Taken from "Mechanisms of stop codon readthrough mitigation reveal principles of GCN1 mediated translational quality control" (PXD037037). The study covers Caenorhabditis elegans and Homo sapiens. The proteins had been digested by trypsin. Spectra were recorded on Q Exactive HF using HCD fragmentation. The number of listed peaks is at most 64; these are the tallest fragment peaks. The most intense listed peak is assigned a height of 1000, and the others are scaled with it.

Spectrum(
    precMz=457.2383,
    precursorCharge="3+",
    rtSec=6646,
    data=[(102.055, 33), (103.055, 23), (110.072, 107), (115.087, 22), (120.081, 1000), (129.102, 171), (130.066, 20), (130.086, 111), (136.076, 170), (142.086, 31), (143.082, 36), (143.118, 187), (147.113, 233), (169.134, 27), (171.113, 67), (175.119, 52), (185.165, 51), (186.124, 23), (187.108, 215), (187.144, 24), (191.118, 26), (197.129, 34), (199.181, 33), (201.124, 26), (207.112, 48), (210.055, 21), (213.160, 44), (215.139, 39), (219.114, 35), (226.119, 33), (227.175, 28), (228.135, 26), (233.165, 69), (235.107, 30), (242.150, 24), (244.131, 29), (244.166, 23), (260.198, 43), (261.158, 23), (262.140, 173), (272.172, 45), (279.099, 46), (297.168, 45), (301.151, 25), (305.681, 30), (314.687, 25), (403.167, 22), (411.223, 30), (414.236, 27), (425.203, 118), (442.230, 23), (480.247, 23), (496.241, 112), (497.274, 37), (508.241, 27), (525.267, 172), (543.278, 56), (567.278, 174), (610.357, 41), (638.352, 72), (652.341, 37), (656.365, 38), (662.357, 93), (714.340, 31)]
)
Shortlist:
#1 ELK[+58.0055]NIFAAYDK, leaning, 70%
Precursor neutral mass: 1368.693 Da
Marked peaks: a1 at 102.055; int. AA-CO at 115.087; imm. F at 120.081; y1-H2O at 129.102; y1-NH3 at 130.086; imm. Y at 136.076; int. AA at 143.082; y1 at 147.113; int. FA-CO at 191.118; int. AY-CO at 207.112; a2 at 215.139; int. FA at 219.114; int. NI at 228.135; int. IF-CO at 233.165; int. AY at 235.107; y2-H2O at 244.131; int. IF at 261.158; y2 at 262.140; int. YD at 279.099; int. K[+58.0055]N at 301.151; b3-H2O at 411.223; int. LK[+58.0055]N at 414.236; y3 at 425.203; y4 at 496.241; b4-H2O at 525.267; b4 at 543.278; y5 at 567.278; b5-H2O at 638.352; b5 at 656.365; y6 at 714.340